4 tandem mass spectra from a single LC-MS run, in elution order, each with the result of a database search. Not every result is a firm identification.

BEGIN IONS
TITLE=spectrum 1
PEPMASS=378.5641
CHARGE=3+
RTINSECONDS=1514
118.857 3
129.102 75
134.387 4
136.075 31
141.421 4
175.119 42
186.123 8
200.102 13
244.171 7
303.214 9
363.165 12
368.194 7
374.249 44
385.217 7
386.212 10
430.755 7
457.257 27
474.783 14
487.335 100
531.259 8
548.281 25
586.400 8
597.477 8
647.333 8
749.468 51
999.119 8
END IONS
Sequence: GKAQYVLAKR 0.99
Mods: none; Matched intensity: 73%; Organism: Homo sapiens; Order taken from the database: G1-K2, A3-Q4
Marked peaks: 175.119 -> y1 +R, 303.214 -> y2 +K, 374.249 -> y3 +A, 487.335 -> y4 +L, 244.171 -> y4++, 586.400 -> y5 +V, 749.468 -> y6 +Y, 474.783 -> y8++ +AQ, 186.123 -> b2 +GK, 385.217 -> b4 +AQ, 548.281 -> b5 +Y, 430.755 -> y7-NH3++, 368.194 -> b4-NH3, 531.259 -> b5-NH3, 200.102 -> int AQ, 363.165 -> int AQY, 136.075 -> immonium Y

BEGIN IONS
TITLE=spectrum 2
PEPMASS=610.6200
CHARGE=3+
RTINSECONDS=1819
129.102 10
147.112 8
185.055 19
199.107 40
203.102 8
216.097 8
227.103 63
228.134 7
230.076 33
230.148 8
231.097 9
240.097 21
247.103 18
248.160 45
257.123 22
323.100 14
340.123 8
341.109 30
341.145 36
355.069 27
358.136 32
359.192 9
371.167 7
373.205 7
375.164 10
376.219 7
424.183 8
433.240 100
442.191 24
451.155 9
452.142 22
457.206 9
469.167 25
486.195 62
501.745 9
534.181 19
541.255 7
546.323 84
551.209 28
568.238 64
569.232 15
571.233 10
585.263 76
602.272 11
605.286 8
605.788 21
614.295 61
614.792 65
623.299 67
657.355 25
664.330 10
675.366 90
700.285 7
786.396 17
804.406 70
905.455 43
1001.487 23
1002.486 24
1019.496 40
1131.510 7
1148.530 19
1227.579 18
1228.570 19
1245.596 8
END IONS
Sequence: NN(deam)QQVPENTEELGQTK 0.75; or N(deam)NQQVPENTEELGQTK 0.25
Organism: Homo sapiens
Marked peaks (top candidate): 147.112 -> y1 +K, 248.160 -> y2 +T, 376.219 -> y3 +Q, 433.240 -> y4 +G, 546.323 -> y5 +L, 675.366 -> y6 +E, 804.406 -> y7 +E, 905.455 -> y8 +T, 1019.496 -> y9 +N, 1148.530 -> y10 +E, 1245.596 -> y11 +P, 623.299 -> y11++, 230.076 -> b2 +NN(deam), 358.136 -> b3 +Q, 486.195 -> b4 +Q, 585.263 -> b5 +V, 129.102 -> y1-H2O, 230.148 -> y2-H2O, 359.192 -> y3-NH3, 657.355 -> y6-H2O, 786.396 -> y7-H2O, 1001.487 -> y9-H2O, 501.745 -> y9-NH3++, 1131.510 -> y10-NH3, 1227.579 -> y11-H2O, 1228.570 -> y11-NH3, 614.295 -> y11-H2O++, 614.792 -> y11-NH3++, 664.330 -> y12-NH3++, 340.123 -> b3-H2O, 341.109 -> b3-NH3, 469.167 -> b4-NH3, 568.238 -> b5-NH3, 199.107 -> int PE-CO, 203.102 -> int TE-CO, 216.097 -> int NT, 227.103 -> int PE, 228.134 -> int QV, 231.097 -> int TE, 257.123 -> int QQ, 341.145 -> int PEN, 442.191 -> int PENT, 571.233 -> int PENTE, 1002.486 -> y9-H2O isotope

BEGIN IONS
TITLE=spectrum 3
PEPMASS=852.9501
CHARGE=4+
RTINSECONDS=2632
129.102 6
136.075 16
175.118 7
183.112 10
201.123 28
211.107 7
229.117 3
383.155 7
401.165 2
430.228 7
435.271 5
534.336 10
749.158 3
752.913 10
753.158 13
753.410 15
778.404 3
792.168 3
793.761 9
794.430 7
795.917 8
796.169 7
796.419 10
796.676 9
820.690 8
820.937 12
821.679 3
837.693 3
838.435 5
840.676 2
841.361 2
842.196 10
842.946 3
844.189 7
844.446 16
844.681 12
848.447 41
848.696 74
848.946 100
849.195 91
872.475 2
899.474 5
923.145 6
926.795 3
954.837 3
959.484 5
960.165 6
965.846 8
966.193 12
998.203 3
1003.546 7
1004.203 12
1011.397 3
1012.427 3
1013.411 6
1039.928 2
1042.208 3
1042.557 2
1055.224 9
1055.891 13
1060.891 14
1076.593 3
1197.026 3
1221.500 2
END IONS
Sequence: EVGDIKASTEMRLRRFQSVESGANNVVFIR 0.90
Mods: none; Matched intensity: 66%; Organism: Homo sapiens; Order taken from the database: G3-D4, S8-E10, M11-E20, S21-V26, F28-I29
Marked peaks: 175.118 -> y1 +R, 435.271 -> y3 +FI, 534.336 -> y4 +V, 793.761 -> y20+++, 899.474 -> y23+++ +STE, 923.145 -> y24+++ +A, 965.846 -> y25+++ +K, 1003.546 -> y26+++ +I, 1060.891 -> y28+++ +GD, 795.917 -> y28++++, 820.690 -> y29++++ +V, 229.117 -> b2 +EV, 401.165 -> b4 +GD, 778.404 -> b20+++, 211.107 -> b2-H2O, 383.155 -> b4-H2O, 201.123 -> a2, 848.447 -> prec-H2O++++, 848.696 -> prec-NH3++++, 796.169 -> y28++++ isotope, 796.419 -> y28++++ 2nd isotope, 796.676 -> y28++++ 3rd isotope, 820.937 -> y29++++ isotope, 848.946 -> prec-NH3++++ isotope, 849.195 -> prec-NH3++++ 2nd isotope

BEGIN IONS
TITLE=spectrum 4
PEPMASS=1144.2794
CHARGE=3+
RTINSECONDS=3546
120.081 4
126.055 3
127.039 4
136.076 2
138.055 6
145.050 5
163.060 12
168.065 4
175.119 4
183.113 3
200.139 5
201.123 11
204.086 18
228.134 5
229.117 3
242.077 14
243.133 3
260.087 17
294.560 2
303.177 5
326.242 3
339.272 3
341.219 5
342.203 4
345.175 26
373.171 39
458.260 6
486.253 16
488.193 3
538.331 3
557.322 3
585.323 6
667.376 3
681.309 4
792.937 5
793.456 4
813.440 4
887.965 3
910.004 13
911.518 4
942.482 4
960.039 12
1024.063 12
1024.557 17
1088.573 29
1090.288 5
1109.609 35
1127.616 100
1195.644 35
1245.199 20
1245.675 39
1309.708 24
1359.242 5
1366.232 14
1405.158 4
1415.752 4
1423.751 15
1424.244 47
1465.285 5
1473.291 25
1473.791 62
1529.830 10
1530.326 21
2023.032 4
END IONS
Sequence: GSDIIVDLEVTLEEVYAGNFVEVVRNKPVAR 0.90
Mods: none; Matched intensity: 60%; Organism: Homo sapiens; Order taken from the database: G1-D3, T11-L12, E14-V15, Y16-A17, G18-A30
Marked peaks: 175.119 -> y1 +R, 792.937 -> y14++, 910.004 -> y16++ +YA, 1024.063 -> y18++ +EV, 1088.573 -> y19++ +E, 1195.644 -> y21++ +TL, 1245.199 -> y22++ +V, 1309.708 -> y23++ +E, 1366.232 -> y24++ +L, 1423.751 -> y25++ +D, 1473.291 -> y26++ +V, 1529.830 -> y27++ +I, 260.087 -> b3 +GSD, 373.171 -> b4 +I, 486.253 -> b5 +I, 585.323 -> b6 +V, 813.440 -> b8 +DL, 942.482 -> b9 +E, 667.376 -> y6-NH3, 242.077 -> b3-H2O, 345.175 -> a4, 458.260 -> a5, 326.242 -> int IIV, 342.203 -> int DII, 120.081 -> immonium F, 136.076 -> immonium Y, 1024.557 -> y18++ isotope, 1424.244 -> y25++ isotope, 1473.791 -> y26++ isotope, 1530.326 -> y27++ isotope

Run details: Biological source: Homo sapiens. Proteolytic enzyme: trypsin. Peptide fragmentation: HCD.